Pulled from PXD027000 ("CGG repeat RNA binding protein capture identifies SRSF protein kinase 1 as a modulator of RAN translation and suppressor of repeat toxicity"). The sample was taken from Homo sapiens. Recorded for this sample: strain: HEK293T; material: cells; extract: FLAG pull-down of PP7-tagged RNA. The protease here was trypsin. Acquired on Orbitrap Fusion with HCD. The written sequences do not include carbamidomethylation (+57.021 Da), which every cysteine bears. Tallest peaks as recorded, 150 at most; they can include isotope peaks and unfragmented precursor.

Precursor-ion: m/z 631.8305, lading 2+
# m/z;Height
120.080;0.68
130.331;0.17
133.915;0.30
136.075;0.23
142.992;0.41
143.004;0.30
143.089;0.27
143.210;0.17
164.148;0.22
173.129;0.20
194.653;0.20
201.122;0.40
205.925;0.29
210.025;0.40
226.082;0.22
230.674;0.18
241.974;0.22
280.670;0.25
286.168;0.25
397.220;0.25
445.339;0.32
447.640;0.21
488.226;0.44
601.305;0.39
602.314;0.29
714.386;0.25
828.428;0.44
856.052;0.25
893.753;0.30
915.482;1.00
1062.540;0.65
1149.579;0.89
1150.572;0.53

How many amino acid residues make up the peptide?
Number of residues: 11.

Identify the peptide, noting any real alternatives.
#1 ISFSNIISDMK[Label:13C(6)15N(2)], very strong

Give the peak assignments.
y2 +MK[Label:13C(6)15N(2)]	286.168
y4 +SD	488.226
y5 +I	601.305
y6 +I	714.386
y7 +N	828.428
y8 +S	915.482
y9 +F	1062.540
y10 +S	1149.579
b2 +IS	201.122
a2	173.129
Imm-F	120.080
y5 iso1	602.314
y10 iso1	1150.572

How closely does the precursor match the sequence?
m/z (calc) = 631.8307; error = -0.3 ppm.